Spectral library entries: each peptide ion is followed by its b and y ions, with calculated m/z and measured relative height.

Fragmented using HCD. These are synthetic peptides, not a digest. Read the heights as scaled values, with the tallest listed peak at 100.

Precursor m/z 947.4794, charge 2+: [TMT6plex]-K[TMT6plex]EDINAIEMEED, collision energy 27
134.045 2 [y1]
263.087 4 [y2]
392.130 2 [y3]
523.170 5 [y4]
565.335 36 [b6 2+]
587.428 4 [b1]
621.877 43 [b7 2+]
652.213 4 [y5]
686.398 100 [b8 2+]
716.471 2 [b2]
751.918 44 [b9 2+]
765.297 1 [y6]
816.439 74 [b10 2+]
831.498 10 [b3]
880.961 58 [b11 2+]
944.582 3 [b4]
1058.625 4 [b5]
1063.461 2 [y9]
1129.662 8 [b6]
1242.746 9 [b7]
1371.788 9 [b8]
1502.829 2 [b9]

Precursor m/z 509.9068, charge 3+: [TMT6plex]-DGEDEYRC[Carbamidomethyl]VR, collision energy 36
175.119 30 [y1]
217.613 1 [y3 2+]
274.187 6 [y2]
295.663 2 [y4 2+]
345.197 21 [b1]
377.195 100 [y5 2+]
402.219 12 [b2]
434.218 24 [y3]
441.716 73 [y6 2+]
499.230 16 [y7 2+]
531.261 29 [b3]
547.751 10 [b7 2+]
592.262 50 [y9 2+]
627.767 13 [b8 2+]
646.288 81 [b4]
677.301 13 [b9 2+]
775.331 41 [b5]
938.394 3 [b6]

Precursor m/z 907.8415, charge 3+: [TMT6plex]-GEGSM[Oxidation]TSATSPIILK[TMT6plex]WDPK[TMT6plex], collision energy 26
287.192 2 [b1]
376.276 7 [y1]
416.234 5 [b2]
473.328 100 [y2]
560.288 3 [b4]
566.350 3 [y5 2+]
588.355 5 [y3]
622.892 4 [y6 2+]
679.434 4 [y7 2+]
707.323 2 [b5]
774.435 7 [y4]
784.502 6 [y9 2+]
808.371 2 [b6]
828.018 3 [y10 2+]
878.542 1 [y11 2+]
895.403 1 [b7]
914.061 1 [y12 2+]
957.577 5 [y13 2+]
966.440 2 [b8]
974.545 6 [b15 2+]
1008.101 2 [y14 2+]
1125.098 22 [b17 2+]
1131.693 5 [y5]
1154.520 3 [b10]
1244.777 4 [y6]
1357.861 2 [y7]
1364.656 1 [b12]
1567.998 2 [y9]